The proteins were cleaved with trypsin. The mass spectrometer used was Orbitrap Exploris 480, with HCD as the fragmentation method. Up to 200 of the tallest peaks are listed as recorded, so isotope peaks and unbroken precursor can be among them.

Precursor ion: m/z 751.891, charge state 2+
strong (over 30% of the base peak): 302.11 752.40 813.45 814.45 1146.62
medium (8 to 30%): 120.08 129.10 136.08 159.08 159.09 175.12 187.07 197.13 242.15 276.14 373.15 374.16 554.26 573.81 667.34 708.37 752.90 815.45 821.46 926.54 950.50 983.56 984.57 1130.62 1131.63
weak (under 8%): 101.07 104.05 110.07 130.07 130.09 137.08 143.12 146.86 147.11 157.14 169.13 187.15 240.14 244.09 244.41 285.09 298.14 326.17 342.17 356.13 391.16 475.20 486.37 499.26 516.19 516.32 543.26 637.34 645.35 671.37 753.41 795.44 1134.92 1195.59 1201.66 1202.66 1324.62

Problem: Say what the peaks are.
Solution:
mz,ion
147.11,y1 +K
516.32,y5
645.35,y6 +E
813.45,y8 +PA
926.54,y9 +L
983.56,y10 +G
1130.62,y11 +F
1201.66,y12 +A
302.11,b2 +WD
373.15,b3 +A
129.10,y1-H2O
130.09,y1-NH3
795.44,y8-H2O
276.14,AFG internal
298.14,PAE internal
391.16,DAFG internal
554.26,PAENAA internal
120.08,F immonium
159.09,W immonium
374.16,b3 isotope
814.45,y8 isotope
815.45,y8 2nd isotope
984.57,y10 isotope
1131.63,y11 isotope

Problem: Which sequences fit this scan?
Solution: WDAFGLPAENAAIK
Chance of being right: 0.99